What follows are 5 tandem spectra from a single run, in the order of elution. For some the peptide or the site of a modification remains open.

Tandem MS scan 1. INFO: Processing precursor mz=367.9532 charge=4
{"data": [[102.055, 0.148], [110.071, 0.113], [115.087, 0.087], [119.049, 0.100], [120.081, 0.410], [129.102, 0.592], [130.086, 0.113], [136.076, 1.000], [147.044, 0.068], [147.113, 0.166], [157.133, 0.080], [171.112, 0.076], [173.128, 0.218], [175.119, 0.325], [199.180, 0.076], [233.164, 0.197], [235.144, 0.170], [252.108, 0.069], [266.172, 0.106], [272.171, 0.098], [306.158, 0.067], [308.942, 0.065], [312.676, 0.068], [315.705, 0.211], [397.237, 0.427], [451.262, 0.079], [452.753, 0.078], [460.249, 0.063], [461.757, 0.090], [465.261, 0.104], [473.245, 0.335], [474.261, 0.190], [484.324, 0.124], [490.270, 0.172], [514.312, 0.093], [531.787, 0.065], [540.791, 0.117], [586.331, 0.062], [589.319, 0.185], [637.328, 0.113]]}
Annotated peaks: 175.119: y1; 266.172: y4^2+; 315.705: y5^2+; 397.237: y6^2+; 461.757: y7^2+; 540.791: y9^2+; 589.319: y10^2+; 490.270: b4; 514.312: y4-NH3; 452.753: y7-H2O^2+; 531.787: y9-H2O^2+; 102.055: imm. E; 136.076: imm. Y
What it could be:
* YKPTGEYVTVRR | near certain
Theoretical neutral mass: 1467.7834 Da | Protein: STE20-related kinase adapter protein alpha (STRADA, Q7RTN6) | Neutral mass: 1467.784 Da | Stretches of unproven order: Y1-K2, T9-R11

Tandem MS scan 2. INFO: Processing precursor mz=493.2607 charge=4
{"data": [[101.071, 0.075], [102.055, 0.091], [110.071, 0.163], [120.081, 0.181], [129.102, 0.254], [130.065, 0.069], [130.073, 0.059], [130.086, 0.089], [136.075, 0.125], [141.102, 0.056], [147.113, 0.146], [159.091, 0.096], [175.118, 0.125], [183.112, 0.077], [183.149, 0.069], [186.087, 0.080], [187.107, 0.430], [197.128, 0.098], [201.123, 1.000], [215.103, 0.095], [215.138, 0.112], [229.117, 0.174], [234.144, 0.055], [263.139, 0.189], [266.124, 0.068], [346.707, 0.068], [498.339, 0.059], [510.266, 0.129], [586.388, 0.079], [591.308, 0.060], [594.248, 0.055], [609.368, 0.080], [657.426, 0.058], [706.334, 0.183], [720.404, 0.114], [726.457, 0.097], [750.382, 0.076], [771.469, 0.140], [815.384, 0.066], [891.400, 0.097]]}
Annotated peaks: 147.113: y1; 234.144: y2; 591.308: y5; 706.334: y6; 229.117: b2; 129.102: y1-H2O; 130.086: y1-NH3; 201.123: a2; 101.071: imm. Q; 102.055: imm. E
What it could be:
* DLEIERPILGQN[+0.9840]DNKSK | likely
* DLEIERPILGQNDN[+0.9840]KSK | long shot
Localization is not certain.
Protein: Protein NDRG3 (NDRG3, Q9UGV2) | Neutral mass: 1969.014 Da

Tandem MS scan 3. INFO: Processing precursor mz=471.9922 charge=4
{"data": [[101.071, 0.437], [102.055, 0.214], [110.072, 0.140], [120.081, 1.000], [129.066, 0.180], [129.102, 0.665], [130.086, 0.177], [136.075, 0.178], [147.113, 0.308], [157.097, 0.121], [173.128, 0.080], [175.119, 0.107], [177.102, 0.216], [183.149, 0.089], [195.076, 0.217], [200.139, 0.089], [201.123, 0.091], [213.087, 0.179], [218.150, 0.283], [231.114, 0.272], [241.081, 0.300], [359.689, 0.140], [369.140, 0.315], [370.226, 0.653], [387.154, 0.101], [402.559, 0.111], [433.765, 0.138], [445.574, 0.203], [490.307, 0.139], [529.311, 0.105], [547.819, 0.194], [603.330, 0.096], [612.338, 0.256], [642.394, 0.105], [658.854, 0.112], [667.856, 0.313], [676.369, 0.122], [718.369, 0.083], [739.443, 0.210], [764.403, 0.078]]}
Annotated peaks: 147.113: y1; 218.150: y2; 433.765: y7^2+; 490.307: y8^2+; 547.819: y9^2+; 612.338: y10^2+; 676.369: y11^2+; 387.154: b3; 129.102: y1-H2O; 130.086: y1-NH3; 200.139: y2-H2O; 201.123: y2-NH3; 603.330: y10-H2O^2+; 667.856: y11-NH3^2+; 241.081: b2-H2O; 369.140: b3-H2O; 102.055: a1; 101.071: imm. Q; 110.072: imm. H; 120.081: imm. F
What it could be:
* EEQFQEDILREHIAK | near certain
Theoretical neutral mass: 1883.9377 Da | Protein: Uncharacterized protein C6orf163 (C6orf163, Q5TEZ5) | Neutral mass: 1883.940 Da | Stretches of unproven order: E1-Q3, L9-I13

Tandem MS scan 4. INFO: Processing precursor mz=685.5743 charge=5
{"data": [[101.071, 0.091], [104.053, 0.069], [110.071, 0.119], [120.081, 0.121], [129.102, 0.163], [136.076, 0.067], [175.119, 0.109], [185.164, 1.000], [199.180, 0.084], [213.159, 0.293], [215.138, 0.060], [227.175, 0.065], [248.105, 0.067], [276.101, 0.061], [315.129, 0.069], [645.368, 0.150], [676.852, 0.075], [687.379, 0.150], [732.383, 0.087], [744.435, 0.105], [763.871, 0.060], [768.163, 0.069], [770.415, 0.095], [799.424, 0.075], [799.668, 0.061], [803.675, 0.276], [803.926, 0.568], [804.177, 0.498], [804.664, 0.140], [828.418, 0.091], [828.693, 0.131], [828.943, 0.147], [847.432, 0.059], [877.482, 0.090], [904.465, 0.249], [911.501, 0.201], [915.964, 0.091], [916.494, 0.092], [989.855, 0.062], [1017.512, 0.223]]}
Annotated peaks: 175.119: y1; 645.368: y5; 744.435: y6; 904.465: y7; 911.501: y23^3+; 213.159: b2; 732.383: b14-NH3^2+; 185.164: a2; 101.071: imm. Q; 104.053: imm. M; 110.071: imm. H; 120.081: imm. F; 136.076: imm. Y
What it could be:
* IVGSTSFPVKAYVMLHQKSPHVLC[+57.0215]VTQQLR | toss-up
Neutral mass: 3422.835 Da

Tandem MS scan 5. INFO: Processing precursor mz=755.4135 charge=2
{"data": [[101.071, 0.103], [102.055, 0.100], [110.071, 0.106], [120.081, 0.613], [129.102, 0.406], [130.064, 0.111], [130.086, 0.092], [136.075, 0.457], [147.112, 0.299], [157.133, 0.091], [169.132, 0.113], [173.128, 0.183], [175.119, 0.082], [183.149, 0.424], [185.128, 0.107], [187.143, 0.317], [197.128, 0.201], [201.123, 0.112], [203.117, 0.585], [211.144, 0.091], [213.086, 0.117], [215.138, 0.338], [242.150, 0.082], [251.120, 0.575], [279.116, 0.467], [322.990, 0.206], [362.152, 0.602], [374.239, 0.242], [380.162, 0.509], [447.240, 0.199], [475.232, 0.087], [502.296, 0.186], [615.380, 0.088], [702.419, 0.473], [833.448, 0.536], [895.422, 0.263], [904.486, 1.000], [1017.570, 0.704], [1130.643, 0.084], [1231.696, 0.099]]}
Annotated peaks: 147.112: y1; 374.239: y3; 502.296: y4; 615.380: y5; 702.419: y6; 833.448: y7; 904.486: y8; 1017.570: y9; 1130.643: y10; 1231.696: y11; 279.116: b2; 380.162: b3; 129.102: y1-H2O; 130.086: y1-NH3; 362.152: b3-H2O; 475.232: b4-H2O; 251.120: a2; 157.133: int(LA-CO); 173.128: int(SL-CO); 185.128: int(LA); 187.143: int(TL-CO); 197.128: int(TL-H2O); 201.123: int(SL); 215.138: int(TL); 242.150: int(LQ); 101.071: imm. Q; 120.081: imm. F
What it could be:
* FMTLLAMSLQNLK | near certain
Theoretical neutral mass: 1508.8095 Da | Protein: Ciliary-associated calcium-binding coiled-coil protein 1 (CABCOCO1, Q8IVU9) | Neutral mass: 1508.812 Da | Stretches of unproven order: F1-M2, N11-L12

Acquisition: Source species: Homo sapiens. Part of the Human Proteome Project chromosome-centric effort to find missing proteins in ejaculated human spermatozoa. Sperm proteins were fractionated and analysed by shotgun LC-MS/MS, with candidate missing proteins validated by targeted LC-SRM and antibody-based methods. Experimental condition: material: ejaculated spermatozoa. The peptides come from proteins digested with trypsin. Acquired with HCD fragmentation.